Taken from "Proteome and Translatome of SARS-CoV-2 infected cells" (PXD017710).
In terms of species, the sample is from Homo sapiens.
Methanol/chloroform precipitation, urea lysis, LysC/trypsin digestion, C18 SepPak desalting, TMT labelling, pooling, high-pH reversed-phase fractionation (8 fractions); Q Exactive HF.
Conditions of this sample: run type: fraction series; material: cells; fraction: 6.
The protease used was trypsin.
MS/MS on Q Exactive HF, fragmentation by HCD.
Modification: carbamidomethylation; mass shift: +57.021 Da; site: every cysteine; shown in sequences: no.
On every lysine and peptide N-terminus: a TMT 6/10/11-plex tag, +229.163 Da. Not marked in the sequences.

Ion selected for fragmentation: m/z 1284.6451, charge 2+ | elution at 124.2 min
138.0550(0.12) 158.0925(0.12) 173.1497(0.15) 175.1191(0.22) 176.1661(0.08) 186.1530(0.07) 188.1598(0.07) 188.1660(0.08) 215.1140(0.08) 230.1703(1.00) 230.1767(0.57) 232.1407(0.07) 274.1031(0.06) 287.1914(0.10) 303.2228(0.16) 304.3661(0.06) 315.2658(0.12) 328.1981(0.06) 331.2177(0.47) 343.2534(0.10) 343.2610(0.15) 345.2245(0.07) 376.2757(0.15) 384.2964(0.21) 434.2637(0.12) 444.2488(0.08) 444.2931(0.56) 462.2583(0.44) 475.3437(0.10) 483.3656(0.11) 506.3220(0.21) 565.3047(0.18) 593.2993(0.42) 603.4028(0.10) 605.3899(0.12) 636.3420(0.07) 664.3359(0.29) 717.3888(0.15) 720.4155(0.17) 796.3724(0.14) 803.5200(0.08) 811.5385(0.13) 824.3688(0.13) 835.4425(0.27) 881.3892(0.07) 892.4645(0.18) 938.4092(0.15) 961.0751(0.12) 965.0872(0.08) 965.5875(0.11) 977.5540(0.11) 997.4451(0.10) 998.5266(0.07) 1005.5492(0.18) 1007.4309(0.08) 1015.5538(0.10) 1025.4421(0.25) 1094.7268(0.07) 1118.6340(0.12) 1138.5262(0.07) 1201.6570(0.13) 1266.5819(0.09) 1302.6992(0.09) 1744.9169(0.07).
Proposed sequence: TMMACGGSIQTSVNALSADVLGR [high, 99%]
Modified residues: only the fixed ones; Formula: C102[13C]4H183N30[15N]O36S3; Monoisotopic mass: 2567.2709 Da; Backbone bonds with an ion: 17 of 22; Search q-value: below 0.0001; From protein: T-complex protein 1 subunit eta (CCT7, Q99832); Residues the ladder does not order: S12-V13, N14-L16, S17-D19
Labelled peaks: 230.17 whole tag; 444.29 y4; 331.22 b1; 462.26 b2; 593.30 b3; 664.34 b4; 835.44 y17-H2O++; 1025.44 b8; 175.12 y1; 565.30 a3; 303.22 a1; 938.41 b7; 717.39 y7; 796.37 a5; 824.37 b5; 1201.66 y12; 158.09 y1-NH3; 434.26 a2; 997.45 a8; 1015.55 y10; 1266.58 b10; 1302.70 y13; 1007.43 b8-H2O; 215.11 y2-NH3; 444.25 b2-H2O; 1138.53 b9; 636.34 a4; 1744.92 y18; 345.22 y3; 232.14 y2; 881.39 b6; 998.53 y10-NH3; 274.10 int. SAD; 328.20 y3-NH3